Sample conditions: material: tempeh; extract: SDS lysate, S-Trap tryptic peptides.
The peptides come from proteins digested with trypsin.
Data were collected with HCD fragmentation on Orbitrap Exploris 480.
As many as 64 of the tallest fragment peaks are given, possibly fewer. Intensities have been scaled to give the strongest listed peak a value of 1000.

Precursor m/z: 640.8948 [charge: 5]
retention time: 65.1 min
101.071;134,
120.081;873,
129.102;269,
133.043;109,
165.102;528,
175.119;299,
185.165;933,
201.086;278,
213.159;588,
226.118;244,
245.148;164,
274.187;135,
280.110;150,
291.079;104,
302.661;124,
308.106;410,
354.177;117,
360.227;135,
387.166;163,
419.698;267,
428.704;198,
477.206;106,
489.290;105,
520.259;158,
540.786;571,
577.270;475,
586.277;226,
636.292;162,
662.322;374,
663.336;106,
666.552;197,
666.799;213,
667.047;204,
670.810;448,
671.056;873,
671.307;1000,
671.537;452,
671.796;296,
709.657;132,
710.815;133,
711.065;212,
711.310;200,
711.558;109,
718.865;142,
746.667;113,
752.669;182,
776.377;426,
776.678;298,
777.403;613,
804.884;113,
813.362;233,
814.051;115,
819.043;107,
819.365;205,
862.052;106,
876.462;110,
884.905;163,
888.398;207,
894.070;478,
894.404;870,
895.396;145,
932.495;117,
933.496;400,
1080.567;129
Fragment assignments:
ion	m/z
a2	185.17
immonium F	120.08
y24³⁺	894.40
b2	213.16
y10-H2O²⁺	577.27
y14-H2O²⁺	776.38
y12-H2O²⁺	662.32
y1	175.12
y7-H2O²⁺	419.70
y10²⁺	586.28
b6-NH3	711.31
y7²⁺	428.70
y4²⁺	245.15
y16-H2O²⁺	884.91
b4	520.26
y13-H2O²⁺	718.87
b3	360.23
immonium Q	101.07
y5²⁺	302.66
y15-H2O²⁺	804.88
immonium C(cam)	133.04
y23³⁺	862.05
y8-H2O²⁺	477.21
y4	489.29
Plausible peptides:
  LVFC[Carbamidomethyl]PQ[Ammonia-loss]QAEDDKC[Carbamidomethyl]GDIGISIDHDDGTRR (20%)
  LVFC[Carbamidomethyl]PQQ[Ammonia-loss]AEDDKC[Carbamidomethyl]GDIGISIDHDDGTRR (15%)
The peaks do not settle the modification site.
Neutral mass: 3199.438 Da